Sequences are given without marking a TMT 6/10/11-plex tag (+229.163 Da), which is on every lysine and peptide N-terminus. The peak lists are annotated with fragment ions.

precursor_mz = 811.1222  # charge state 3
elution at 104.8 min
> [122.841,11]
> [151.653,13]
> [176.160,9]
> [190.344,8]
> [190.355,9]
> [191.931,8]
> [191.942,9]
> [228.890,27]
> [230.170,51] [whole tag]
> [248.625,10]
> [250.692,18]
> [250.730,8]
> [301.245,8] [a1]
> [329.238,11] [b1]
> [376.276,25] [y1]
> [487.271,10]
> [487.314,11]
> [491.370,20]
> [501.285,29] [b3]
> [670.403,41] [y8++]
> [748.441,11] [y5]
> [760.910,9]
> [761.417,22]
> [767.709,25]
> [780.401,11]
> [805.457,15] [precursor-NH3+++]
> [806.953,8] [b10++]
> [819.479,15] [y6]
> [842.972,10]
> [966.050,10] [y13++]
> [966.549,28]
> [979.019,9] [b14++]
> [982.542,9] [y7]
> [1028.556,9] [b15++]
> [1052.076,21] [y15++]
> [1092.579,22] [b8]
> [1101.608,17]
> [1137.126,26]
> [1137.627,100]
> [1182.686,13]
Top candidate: VGDTVLYDKYAGSEVK
Confidence in the match: 90%
Other candidates: -
Modifications: only the fixed ones | Calculated monoisotopic mass: 2430.3615 Da | Backbone bonds with an ion: 8 of 15 | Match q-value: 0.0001 | Source protein: Co-chaperonin GroES (groES, A0A0D6U5D8) | Protein positions: 60-75 | Measured neutral mass: 2430.345 Da | Residues the ladder does not order: G2-D3, T4-D8, G12-E14

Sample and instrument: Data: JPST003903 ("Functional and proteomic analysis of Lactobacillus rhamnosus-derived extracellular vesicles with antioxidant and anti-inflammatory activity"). This sample is of Lacticaseibacillus rhamnosus origin. Recorded for this sample: strain: BS-Pro-8 (KCTC 15876BP); material: bacterial vesicles (extracellular vesicles and cell-derived vesicles, pooled); method: TMT 6-plex, nano-LC C18, Orbitrap Exploris 480; tmt channels: extracellular vesicles and cell-derived vesicles. Digestion protease: trypsin. The spectra were recorded with HCD fragmentation.